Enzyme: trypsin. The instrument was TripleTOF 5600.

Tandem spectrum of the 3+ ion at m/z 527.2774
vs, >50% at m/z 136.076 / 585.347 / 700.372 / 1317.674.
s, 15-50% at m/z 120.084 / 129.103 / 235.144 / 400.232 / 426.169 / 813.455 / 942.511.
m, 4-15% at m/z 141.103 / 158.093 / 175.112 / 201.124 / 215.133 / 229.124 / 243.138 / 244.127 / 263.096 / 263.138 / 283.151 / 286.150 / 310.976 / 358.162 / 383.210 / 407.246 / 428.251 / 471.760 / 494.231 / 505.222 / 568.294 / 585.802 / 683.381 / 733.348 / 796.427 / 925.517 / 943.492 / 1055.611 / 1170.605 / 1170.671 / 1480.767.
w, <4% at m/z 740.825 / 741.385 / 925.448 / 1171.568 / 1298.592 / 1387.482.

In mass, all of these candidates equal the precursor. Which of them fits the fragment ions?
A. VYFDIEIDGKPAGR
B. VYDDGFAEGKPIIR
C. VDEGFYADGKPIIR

The answer is A.

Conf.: 0.99
Annotated peaks: {"imm. F": 120.084, "imm. Y": 136.076, "y1-NH3": 158.093, "a2": 235.144, "b2": 263.138, "y3-NH3": 286.150, "int. DIE": 358.162, "y4-NH3": 383.210, "y4": 400.232, "y9^2": 471.760, "y6": 585.347, "y11^2": 585.802, "y7": 700.372, "y8-NH3": 796.427, "y8": 813.455, "y9": 942.511, "y11": 1170.605, "y12": 1317.674, "y13": 1480.767}